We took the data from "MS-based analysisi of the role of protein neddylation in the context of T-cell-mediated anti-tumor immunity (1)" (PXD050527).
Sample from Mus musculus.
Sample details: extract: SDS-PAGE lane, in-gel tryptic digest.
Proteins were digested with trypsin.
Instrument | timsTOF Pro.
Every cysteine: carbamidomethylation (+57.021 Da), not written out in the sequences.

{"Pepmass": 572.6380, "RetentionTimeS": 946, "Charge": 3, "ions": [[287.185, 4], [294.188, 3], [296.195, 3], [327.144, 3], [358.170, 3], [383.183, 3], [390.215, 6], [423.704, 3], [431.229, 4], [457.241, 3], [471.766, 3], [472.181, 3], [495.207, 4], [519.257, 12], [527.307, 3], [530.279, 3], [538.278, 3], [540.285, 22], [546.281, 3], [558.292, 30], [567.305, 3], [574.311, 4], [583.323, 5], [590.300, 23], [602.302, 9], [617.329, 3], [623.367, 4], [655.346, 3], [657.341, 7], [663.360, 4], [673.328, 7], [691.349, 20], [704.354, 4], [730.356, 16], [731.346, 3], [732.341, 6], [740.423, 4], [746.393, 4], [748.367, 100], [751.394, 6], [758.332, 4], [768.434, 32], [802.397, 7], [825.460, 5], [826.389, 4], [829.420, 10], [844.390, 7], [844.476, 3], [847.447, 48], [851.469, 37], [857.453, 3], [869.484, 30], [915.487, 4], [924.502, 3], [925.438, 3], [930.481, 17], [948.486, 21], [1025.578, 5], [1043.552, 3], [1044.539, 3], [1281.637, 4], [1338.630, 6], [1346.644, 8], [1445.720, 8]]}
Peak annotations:
390.215 y3
519.257 y4
540.285 b6-H2O
558.292 b6
590.300 y5
655.346 b7
673.328 y6-H2O
691.349 y6
730.356 y7-H2O
731.346 y7-NH3
748.367 y7
751.394 b8-NH3
768.434 b8
829.420 y8-H2O
847.447 y8
851.469 b9-H2O
869.484 b9
930.481 y9-H2O
948.486 y9
1025.578 b11
1043.552 y10-H2O
1044.539 y10-NH3
Call: KASSPSPLTVGTAESQR
Probability correct: 99%
Modified residues: none
Elemental formula: C71H122N22O27
Calculated monoisotopic mass: 1714.8850 Da
Explained intensity: 72%
Source protein: mRNA-decapping enzyme 1A (Dcp1a, Q91YD3)
Position in protein: 540-556
Residues whose order the peaks leave open: K1-S6, S15-R17